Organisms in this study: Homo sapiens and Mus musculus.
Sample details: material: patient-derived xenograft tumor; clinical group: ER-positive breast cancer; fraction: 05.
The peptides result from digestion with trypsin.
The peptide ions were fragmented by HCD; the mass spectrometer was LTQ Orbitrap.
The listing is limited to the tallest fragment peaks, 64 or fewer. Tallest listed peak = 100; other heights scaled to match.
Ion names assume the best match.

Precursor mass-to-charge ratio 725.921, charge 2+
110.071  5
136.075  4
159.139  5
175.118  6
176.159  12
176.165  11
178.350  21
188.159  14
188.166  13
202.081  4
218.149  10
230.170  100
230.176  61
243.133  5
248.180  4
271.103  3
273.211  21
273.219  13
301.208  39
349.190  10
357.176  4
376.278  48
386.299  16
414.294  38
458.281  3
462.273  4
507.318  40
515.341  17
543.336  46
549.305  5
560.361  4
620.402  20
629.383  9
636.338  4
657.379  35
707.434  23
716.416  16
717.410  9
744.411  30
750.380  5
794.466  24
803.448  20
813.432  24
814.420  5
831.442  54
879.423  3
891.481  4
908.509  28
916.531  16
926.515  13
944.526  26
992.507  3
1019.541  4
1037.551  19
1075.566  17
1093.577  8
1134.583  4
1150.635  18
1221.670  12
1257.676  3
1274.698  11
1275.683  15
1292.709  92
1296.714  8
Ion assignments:
376.278 y1 +K[TMT6plex]
507.318 y2 +M
620.402 y3 +L
707.434 y4 +S
794.466 y5 +S
908.509 y6 +N
1037.551 y7 +E
1150.635 y8 +L
301.208 b1 +[TMT6plex]-A
414.294 b2 +L
543.336 b3 +E
657.379 b4 +N
744.411 b5 +S
831.442 b6 +S
944.526 b7 +L
1075.566 b8 +M
891.481 y6-NH3
1019.541 y7-H2O
813.432 b6-H2O
814.420 b6-NH3
926.515 b7-H2O
273.211 a1
386.299 a2
515.341 a3
629.383 a4
716.416 a5
803.448 a6
916.531 a7
717.410 prec-NH3^2
202.081 int. NS
243.133 int. LE
357.176 int. LEN
230.170 cleaved tag
Possible identities:
1) [TMT6plex]-ALENSSLMK[TMT6plex] (prob. 65%)
2) [TMT6plex]-ALENSSIMK[TMT6plex] (prob. 35%)
Leucine and isoleucine cannot be told apart here.
Measured neutral mass: 1449.827 Da